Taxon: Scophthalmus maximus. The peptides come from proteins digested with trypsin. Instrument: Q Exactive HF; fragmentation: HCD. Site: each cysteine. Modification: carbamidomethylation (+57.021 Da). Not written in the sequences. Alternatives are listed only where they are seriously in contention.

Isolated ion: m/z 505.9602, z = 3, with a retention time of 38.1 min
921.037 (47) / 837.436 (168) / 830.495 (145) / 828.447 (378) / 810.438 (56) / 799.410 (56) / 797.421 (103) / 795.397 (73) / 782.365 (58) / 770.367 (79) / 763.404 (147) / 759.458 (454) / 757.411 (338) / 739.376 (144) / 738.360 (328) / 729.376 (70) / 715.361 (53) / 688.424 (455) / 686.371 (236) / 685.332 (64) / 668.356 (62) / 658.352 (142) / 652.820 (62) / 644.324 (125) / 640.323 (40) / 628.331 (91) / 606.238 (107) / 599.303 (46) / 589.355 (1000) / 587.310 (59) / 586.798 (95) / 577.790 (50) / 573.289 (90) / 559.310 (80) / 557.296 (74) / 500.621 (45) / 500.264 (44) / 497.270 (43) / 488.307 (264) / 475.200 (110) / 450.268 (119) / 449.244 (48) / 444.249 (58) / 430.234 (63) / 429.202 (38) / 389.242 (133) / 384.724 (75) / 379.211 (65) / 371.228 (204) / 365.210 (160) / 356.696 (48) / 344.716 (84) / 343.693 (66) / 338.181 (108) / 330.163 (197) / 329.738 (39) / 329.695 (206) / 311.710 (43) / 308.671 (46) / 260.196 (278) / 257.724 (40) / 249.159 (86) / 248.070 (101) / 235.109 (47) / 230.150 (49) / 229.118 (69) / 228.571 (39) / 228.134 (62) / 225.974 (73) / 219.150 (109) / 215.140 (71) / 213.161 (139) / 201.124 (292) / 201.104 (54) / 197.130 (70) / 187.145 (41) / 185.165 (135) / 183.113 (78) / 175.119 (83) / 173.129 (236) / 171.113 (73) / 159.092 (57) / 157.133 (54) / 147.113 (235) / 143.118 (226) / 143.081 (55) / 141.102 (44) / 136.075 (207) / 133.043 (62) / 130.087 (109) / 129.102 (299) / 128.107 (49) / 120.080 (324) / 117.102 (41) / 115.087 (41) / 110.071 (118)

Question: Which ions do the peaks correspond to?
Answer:
y1 +K 147.113
y2 +L 260.196
y3 +E 389.242
y4 +V 488.307
y5 +T 589.355
y6 +V 688.424
y6++ 344.716
y7 +A 759.458
y8 +A 830.495
b2 +VT 201.124
b4 +KD 444.249
b5 +E 573.289
b6 +L 686.371
b6++ 343.693
b7 +A 757.411
b7++ 379.211
b8 +A 828.447
y1-H2O 129.102
y1-NH3 130.087
y3-H2O 371.228
b2-H2O 183.113
b6-H2O 668.356
b8-H2O 810.438
a2 173.129
int AA-CO 115.087
int AA 143.081
int AV-CO 143.118
int AV 171.113
int VE 229.118
int TK 230.150

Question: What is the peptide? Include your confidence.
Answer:
#1 VTKDELAAVTVELK - confident
Probably co-isolated: SCINMAVCQGFVK/3 at m/z 505.24, with b2 248.070, y4 450.268, b4 475.200, b5 606.238, y6 738.360